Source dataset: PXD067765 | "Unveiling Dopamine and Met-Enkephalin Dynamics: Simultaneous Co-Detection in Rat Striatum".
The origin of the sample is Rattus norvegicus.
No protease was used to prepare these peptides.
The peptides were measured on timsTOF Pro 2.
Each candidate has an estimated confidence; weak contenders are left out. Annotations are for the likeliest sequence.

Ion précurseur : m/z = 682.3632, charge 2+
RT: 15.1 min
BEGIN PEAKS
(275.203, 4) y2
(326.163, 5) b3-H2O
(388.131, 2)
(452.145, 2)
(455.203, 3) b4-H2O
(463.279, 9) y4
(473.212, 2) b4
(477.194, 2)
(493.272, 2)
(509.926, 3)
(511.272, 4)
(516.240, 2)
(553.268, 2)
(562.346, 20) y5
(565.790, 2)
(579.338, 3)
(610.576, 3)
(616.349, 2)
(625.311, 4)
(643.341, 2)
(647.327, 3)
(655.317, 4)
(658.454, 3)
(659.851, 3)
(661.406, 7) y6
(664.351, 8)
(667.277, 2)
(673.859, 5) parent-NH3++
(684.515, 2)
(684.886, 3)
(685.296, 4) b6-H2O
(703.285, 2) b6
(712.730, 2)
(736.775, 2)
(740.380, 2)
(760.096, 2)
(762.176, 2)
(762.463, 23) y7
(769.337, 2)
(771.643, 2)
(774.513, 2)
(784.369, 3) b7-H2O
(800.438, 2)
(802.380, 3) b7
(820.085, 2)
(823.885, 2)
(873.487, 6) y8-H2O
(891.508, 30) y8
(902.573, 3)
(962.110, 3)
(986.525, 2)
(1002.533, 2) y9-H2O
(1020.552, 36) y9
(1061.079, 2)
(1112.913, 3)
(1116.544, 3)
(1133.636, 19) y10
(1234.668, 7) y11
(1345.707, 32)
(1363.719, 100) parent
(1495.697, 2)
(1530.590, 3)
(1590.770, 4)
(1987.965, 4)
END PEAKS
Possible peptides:
- ETLEETVVSTKK, probability 99%
Modified residues: none
Calculated monoisotopic mass: 1362.7242 Da
Matched intensity: 67%
Cleavages seen: 9 of 11
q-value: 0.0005
Protein: Alpha-internexin (Ina, P23565)
Protein positions: 477-488
Species: Rattus norvegicus
Measured neutral mass: 1362.712 Da
Order taken from the database: S9-T10